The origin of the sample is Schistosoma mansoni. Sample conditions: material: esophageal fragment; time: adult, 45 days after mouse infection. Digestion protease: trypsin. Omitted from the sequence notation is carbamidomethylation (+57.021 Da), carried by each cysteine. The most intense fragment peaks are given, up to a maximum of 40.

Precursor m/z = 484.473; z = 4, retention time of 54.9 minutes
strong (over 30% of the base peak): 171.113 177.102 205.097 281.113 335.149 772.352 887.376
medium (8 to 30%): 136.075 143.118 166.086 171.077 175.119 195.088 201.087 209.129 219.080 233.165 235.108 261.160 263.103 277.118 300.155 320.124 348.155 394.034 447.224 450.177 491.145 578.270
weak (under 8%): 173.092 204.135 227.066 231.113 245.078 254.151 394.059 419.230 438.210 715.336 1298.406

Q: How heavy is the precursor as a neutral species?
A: 1933.863 Da [(m/z − 1.00728) × 4].

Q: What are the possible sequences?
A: VAEFLEDMIDGHKDCR
Match confidence: high

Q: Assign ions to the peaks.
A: 175.12 (y1) | 335.15 (y2) | 450.18 (y3) | 578.27 (y4) | 715.34 (y5) | 772.35 (y6) | 887.38 (y7) | 171.11 (b2) | 300.16 (b3) | 447.22 (b4) | 143.12 (a2) | 419.23 (a4) | 173.09 (internal AE-28) | 195.09 (internal GH) | 201.09 (internal AE) | 227.07 (internal ED-18) | 233.17 (internal FL-28) | 245.08 (internal ED) | 261.16 (internal FL) | 277.12 (internal EF) | 348.16 (internal AEF) | 438.21 (internal DGHK)

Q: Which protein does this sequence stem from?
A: Innexin (inx, G4V7R3), residues 165 to 180.

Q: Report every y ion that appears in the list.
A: y1, y2, y3, y4, y5, y6 and y7.

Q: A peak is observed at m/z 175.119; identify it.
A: m/z 175.119 is assigned as y1, that is, the last residue (R), charge 1+.